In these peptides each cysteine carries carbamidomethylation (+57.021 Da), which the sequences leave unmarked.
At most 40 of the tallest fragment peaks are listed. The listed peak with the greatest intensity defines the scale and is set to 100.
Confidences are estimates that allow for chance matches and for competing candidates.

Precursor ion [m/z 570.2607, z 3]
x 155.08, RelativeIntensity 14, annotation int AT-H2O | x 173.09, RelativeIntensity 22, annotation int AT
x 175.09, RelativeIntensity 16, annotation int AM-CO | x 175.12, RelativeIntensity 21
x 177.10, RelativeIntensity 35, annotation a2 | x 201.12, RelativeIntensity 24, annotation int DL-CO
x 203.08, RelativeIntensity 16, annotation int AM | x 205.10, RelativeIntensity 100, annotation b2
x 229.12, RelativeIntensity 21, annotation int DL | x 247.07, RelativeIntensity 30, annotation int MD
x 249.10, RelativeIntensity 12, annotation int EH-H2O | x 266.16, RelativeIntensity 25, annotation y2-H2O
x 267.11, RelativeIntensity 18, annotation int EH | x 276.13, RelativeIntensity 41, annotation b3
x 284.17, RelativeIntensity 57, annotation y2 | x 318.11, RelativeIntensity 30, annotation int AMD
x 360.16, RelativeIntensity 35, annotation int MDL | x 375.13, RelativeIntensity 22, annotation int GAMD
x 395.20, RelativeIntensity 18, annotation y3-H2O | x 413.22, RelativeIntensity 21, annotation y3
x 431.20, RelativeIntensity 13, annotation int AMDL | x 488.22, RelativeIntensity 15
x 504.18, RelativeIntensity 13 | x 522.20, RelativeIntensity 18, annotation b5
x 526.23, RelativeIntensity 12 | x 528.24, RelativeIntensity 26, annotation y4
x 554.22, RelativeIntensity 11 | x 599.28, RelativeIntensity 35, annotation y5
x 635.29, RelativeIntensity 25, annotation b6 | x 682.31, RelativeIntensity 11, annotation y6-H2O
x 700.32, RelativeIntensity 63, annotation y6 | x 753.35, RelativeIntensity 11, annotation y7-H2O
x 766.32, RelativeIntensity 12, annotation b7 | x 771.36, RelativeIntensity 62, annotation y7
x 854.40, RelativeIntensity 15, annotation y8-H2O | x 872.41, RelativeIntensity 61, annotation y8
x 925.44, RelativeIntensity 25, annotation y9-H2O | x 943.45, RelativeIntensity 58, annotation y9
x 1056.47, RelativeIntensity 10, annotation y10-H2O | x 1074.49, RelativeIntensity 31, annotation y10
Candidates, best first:
#1 FGAMDLMATATADEHK (99%)
Modified residues: none
Theoretical neutral mass: 1707.7596 Da
Precursor mass error: +0.4 ppm
Backbone bonds with an ion: 12 of 15
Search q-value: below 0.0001
From protein: Formamidopyrimidine-DNA glycosylase (mutM, Q5LWT9)
Protein positions: 121-136
Taxon: Ruegeria pomeroyi
Order not fixed by the main ion series: F1-G2, M4-D5, H15-K16

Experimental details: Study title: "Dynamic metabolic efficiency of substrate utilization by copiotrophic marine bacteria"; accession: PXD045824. The study covers Alteromonas macleodii and Ruegeria pomeroyi DSS-3. Conditions of this sample: strain: DSS-3; material: cells; medium: acetate. Proteins were cut into peptides with trypsin. The instrument used was Orbitrap Fusion.